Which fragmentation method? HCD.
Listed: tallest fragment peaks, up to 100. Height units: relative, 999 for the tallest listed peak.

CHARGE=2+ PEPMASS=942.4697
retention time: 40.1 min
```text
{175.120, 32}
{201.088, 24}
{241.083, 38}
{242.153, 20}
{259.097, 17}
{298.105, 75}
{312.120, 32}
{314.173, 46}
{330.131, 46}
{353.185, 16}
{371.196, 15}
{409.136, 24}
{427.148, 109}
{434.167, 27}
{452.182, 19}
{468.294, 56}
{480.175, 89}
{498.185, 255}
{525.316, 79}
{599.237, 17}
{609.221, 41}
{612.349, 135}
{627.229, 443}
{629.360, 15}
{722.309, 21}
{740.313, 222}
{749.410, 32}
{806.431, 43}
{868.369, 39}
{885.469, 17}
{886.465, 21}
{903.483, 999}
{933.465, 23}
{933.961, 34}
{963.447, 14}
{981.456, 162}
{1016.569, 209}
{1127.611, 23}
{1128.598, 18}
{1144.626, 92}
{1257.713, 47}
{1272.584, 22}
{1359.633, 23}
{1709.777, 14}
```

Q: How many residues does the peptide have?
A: Residue count: 18.

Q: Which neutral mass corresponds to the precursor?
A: Computed: 1882.925 Da. Method: (m/z − 1.00728) × 2.

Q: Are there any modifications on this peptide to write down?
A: Yes, list cyclisation to pyroglutamate on the N-terminus.

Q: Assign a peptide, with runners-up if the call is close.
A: [Gln->pyro-Glu]-QGEEAELQLPGHSGPPVR (0.99)

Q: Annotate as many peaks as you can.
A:
175.120: y1 +R
468.294: y4 +PPV
525.316: y5 +G
612.349: y6 +S
749.410: y7 +H
806.431: y8 +G
903.483: y9 +P
1016.569: y10 +L
1144.626: y11 +Q
1257.713: y12 +L
629.360: y12++
298.105: b3 +[Gln->pyro-Glu]-QGE
427.148: b4 +E
498.185: b5 +A
627.229: b6 +E
740.313: b7 +L
868.369: b8 +Q
981.456: b9 +L
1272.584: b12 +PGH
1359.633: b13 +S
885.469: y9-H2O
886.465: y9-NH3
409.136: b4-H2O
480.175: b5-H2O
609.221: b6-H2O
722.309: b7-H2O
963.447: b9-H2O
599.237: a6
933.465: precursor-H2O++
933.961: precursor-NH3++
201.088: int(EA)
242.153: int(LQ)
312.120: int(EEA-H2O)
314.173: int(AEL)
330.131: int(EEA)
353.185: int(ELQ-H2O)
371.196: int(ELQ)